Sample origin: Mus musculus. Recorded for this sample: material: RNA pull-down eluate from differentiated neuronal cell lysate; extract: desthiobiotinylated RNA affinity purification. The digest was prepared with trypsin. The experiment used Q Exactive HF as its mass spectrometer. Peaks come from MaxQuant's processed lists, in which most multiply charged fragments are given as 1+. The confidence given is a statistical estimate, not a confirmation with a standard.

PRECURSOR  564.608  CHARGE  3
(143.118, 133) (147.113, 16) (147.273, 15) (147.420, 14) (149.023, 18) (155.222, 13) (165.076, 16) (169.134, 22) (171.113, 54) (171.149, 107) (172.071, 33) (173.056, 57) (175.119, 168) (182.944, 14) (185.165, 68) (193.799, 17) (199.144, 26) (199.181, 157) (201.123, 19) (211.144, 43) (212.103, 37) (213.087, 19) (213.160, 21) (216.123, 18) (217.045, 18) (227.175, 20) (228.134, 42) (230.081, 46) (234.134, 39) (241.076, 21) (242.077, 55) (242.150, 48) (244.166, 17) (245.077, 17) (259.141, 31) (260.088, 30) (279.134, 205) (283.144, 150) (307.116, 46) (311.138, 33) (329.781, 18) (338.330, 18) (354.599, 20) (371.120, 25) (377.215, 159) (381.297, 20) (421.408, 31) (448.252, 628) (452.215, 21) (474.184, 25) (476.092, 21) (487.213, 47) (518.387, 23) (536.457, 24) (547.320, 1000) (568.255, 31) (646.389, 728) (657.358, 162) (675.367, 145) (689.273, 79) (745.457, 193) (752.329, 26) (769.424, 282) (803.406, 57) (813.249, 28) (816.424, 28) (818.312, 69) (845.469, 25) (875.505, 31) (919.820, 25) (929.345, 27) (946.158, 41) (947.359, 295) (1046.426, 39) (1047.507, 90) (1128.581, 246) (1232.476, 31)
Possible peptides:
1. VQGSDSDEEVVVATTR, probability 99%
Share of listed intensity explained: 59% | Bonds covered: 10 of 15 | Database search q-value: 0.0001 | Protein match: Valine--tRNA ligase (Vars1, Q9Z1Q9) | Organism: Mus musculus | Order not fixed by the main ion series: V1-Q2, G3-D5, S6-D7
Marked peaks: y1 +R at 175.119 | y3 +TT at 377.215 | y4 +A at 448.252 | y5 +V at 547.320 | y6 +V at 646.389 | y7 +V at 745.457 | b2 +VQ at 228.134 | b5 +GSD at 487.213 | b7 +SD at 689.273 | b8 +E at 818.312 | b9 +E at 947.359 | b10 +V at 1046.426 | y2-NH3 at 259.141 | b9-H2O at 929.345 | VA-CO internal at 143.118 | VA internal at 171.113 | VV-CO internal at 171.149 | VV internal at 199.144 | GSD-H2O internal at 242.077 | DE internal at 245.077 | GSD internal at 260.088